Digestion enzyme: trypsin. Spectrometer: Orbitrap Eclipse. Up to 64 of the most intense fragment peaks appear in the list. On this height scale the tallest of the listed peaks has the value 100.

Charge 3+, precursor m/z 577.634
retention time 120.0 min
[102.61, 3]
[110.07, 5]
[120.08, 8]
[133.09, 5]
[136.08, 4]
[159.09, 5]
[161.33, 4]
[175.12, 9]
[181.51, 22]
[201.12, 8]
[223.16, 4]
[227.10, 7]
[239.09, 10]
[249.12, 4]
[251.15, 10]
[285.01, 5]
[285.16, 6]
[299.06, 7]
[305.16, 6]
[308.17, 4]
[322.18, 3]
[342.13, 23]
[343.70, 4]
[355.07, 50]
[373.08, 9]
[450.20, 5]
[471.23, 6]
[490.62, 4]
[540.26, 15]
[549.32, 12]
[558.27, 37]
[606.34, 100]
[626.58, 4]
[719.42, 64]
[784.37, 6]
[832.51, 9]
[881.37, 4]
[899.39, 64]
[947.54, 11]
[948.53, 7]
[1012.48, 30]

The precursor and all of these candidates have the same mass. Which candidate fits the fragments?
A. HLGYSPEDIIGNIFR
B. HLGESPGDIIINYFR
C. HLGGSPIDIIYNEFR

Choose A, HLGYSPEDIIGNIFR. Count of matched b and y ions: 15 for A, 4 for B and 4 for C.

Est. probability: 99%
Assignments: 110.07 (imm H), 120.08 (imm F), 136.08 (imm Y), 175.12 (y1), 223.16 (a2), 227.10 (internal PE), 251.15 (b2), 285.16 (internal IGN), 305.16 (y2-NH3), 308.17 (b3), 322.18 (y2), 342.13 (internal PED), 450.20 (b8²⁺), 471.23 (b4), 540.26 (b5-H2O), 549.32 (y4), 558.27 (b5), 606.34 (y5), 719.42 (y6), 784.37 (b7), 832.51 (y7), 899.39 (b8), 947.54 (y8), 1012.48 (b9)